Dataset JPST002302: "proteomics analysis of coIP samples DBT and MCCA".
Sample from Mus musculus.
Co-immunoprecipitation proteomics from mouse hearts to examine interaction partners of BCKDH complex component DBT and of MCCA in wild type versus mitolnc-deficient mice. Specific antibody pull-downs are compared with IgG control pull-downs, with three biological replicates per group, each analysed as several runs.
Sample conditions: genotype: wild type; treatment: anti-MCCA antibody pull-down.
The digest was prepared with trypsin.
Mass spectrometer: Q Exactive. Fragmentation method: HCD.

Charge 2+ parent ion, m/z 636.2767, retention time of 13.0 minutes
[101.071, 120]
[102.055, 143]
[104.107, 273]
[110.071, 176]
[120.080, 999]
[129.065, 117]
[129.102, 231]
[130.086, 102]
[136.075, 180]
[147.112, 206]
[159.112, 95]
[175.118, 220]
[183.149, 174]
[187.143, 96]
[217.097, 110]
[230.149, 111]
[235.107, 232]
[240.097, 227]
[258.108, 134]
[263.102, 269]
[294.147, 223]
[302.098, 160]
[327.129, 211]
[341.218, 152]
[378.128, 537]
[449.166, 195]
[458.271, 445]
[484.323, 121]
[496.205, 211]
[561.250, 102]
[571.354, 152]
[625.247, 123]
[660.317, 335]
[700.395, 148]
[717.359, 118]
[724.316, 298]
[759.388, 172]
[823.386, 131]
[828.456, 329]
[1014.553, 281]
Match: FDDAVVQ(deam)SDM(ox)K
Certainty: 99%
Modifications: deamidation on Q7 and oxidation on M10; Chemical formula: C53H82N12O22S; Calculated mass: 1270.5387 Da; Backbone bonds with an ion: 8 of 10; Protein: Heat shock cognate 71 kDa protein (Hspa8, P63017); Position in protein: 78-88; Protein's organism: Mus musculus; Order taken from the database: F1-D2, S8-D9
Peak labels:
y1: 147.112
y2: 294.147
y4: 496.205
y5: 625.247
y6: 724.316
y7: 823.386
b2: 263.102
b3: 378.128
b4: 449.166
y1-H2O: 129.102
y1-NH3: 130.086
y2-CH4SO: 230.149
y5-CH4SO: 561.250
y6-CH4SO: 660.317
y7-CH4SO: 759.388
a2: 235.107
int. DDA: 302.098
immonium F: 120.080